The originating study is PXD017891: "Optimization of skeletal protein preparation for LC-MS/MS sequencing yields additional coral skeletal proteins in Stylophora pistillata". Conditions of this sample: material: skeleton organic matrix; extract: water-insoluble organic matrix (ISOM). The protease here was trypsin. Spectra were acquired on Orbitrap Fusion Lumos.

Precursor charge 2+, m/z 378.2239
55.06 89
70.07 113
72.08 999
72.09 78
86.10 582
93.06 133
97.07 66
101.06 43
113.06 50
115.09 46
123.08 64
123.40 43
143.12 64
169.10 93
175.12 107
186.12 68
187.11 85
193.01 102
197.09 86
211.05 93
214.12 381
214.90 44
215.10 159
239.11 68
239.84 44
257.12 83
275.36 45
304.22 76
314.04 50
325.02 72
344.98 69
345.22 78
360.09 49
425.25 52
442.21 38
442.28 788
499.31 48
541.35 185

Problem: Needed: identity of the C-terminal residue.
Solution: Arginine, i.e. R.

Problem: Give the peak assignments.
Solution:
m/z 70.07: Imm-P
m/z 72.08: Imm-V
m/z 175.12: y1
m/z 187.11: a2
m/z 197.09: b2-H2O
m/z 215.10: b2
m/z 345.22: y3
m/z 425.25: y4-NH3
m/z 442.28: y4
m/z 541.35: y5

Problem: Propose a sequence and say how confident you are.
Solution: VDVPVAR (confidence 0.90)

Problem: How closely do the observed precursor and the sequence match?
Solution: The expected m/z is 378.2241, making the error -0.6 ppm.

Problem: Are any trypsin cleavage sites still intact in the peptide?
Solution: Missed sites: 0.

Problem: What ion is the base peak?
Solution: m/z 72.08, ion Imm-V, the immonium ion of valine.